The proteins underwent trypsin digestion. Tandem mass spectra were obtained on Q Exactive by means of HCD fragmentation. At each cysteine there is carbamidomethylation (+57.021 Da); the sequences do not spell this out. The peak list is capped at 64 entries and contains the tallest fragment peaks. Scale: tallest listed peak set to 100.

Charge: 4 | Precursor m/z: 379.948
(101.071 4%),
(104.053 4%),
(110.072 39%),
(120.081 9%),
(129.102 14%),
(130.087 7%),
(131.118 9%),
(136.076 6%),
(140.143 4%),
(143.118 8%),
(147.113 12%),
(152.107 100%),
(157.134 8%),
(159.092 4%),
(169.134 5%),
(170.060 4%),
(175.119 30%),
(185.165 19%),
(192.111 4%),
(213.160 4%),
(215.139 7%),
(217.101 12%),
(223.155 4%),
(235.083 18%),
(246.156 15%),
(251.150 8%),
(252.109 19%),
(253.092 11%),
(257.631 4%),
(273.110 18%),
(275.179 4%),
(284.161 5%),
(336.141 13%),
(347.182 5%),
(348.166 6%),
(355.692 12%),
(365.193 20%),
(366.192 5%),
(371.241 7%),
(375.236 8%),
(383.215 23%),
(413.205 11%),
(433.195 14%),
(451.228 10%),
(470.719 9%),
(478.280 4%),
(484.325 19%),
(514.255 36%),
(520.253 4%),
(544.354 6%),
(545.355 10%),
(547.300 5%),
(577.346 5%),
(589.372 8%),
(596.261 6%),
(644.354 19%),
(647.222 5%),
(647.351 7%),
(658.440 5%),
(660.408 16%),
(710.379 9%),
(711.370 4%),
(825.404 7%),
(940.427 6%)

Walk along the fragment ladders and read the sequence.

Precursor m/z 379.948, charge 4+, neutral mass 1515.763 Da.

y ladder from the C-terminus, baseline water + proton = 19.018:
y1 175.119: +156.101 = R
y2 246.156: +71.037 = A
y3 383.215: +137.059 = H
y4 514.255: +131.040 = M
y ion 710.379: +196.124 = maybe P + V; order not shown
y ion 825.404: +115.025 = D
y ion 940.427: +115.023 = D
The whole peptide (MH+) lies 576.34 above the last y ion, matching an unread stretch

b series, reading in from the N-terminus, initial value a proton (1.007):
b ion 365.193: +364.186 = an unread stretch
b ion 478.280: +113.087 = L/I
b ion 577.346: +99.066 = V

These steps get as far as {364.186}LVDD{196.124}MHAR, leaving the gaps open. Leu and Ile weigh the same, so both are written L.

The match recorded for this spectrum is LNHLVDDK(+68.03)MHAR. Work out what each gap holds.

364.186: LNH, 364.186 by calculation
196.124: K(+68.03), 196.121 by calculation
Peptide mass: 1515.762 Da (calculated).

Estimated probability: 99%
Peak assignments: 104.053 is immonium M; 110.072 is immonium H; 175.119 is y1; 192.111 is y3++; 246.156 is y2; 257.631 is y4++; 347.182 is b3-H2O; 348.166 is b3-NH3; 355.692 is y5++; 365.193 is b3; 366.192 is y3-NH3; 383.215 is y3; 413.205 is y6++; 470.719 is y7++; 478.280 is b4; 514.255 is y4; 520.253 is y8++; 577.346 is b5; 710.379 is y5; 825.404 is y6; 940.427 is y7